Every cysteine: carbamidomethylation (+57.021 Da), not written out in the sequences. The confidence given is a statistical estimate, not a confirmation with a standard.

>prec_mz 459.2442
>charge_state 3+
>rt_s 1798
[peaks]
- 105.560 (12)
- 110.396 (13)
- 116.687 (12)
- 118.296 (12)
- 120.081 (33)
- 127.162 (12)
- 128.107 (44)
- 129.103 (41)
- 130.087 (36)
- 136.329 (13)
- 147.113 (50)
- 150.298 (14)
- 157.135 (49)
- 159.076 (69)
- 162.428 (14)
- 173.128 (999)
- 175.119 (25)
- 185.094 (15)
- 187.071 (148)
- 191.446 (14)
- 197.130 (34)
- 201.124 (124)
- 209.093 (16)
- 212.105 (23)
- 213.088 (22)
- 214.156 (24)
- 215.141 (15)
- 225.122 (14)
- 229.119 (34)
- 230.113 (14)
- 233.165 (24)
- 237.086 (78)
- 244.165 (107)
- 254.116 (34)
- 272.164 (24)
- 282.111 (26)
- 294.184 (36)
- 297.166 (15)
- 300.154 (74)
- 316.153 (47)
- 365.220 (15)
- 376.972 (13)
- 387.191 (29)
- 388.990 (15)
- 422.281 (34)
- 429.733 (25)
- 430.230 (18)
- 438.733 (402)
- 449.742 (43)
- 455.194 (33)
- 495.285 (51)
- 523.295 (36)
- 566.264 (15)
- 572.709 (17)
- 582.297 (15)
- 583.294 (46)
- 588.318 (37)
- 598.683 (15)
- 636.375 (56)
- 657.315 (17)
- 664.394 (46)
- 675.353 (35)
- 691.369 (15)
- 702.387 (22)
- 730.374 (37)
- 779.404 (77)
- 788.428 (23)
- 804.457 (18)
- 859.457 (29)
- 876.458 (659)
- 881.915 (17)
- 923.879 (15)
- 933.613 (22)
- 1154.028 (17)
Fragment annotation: 147.113 (y1) | 294.184 (y2) | 422.281 (y3) | 664.394 (y5) | 779.404 (y6) | 876.458 (y7) | 438.733 (y7 2+) | 495.285 (y8 2+) | 588.318 (y10 2+) | 201.124 (b2) | 316.153 (b3) | 387.191 (b4) | 129.103 (y1-H2O) | 130.087 (y1-NH3) | 429.733 (y7-H2O 2+) | 430.230 (y7-NH3 2+) | 173.128 (a2) | 159.076 (DA-CO internal) | 185.094 (PD-CO internal) | 187.071 (DA internal) | 213.088 (PD internal) | 229.119 (ID internal) | 455.194 (PDNQ internal) | 120.081 (imm(F))
Rank 1: SIDAIPDNQKFK
Match confidence: 0.99
Other contenders: -
Modified residues: none
Chemical formula: C61H98N16O20
Precursor mass error: -2.6 ppm
Intensity explained: 70%
Residues whose order the peaks leave open: S1-I2, N8-Q9

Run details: Species: Homo sapiens. Ions fragmented via HCD.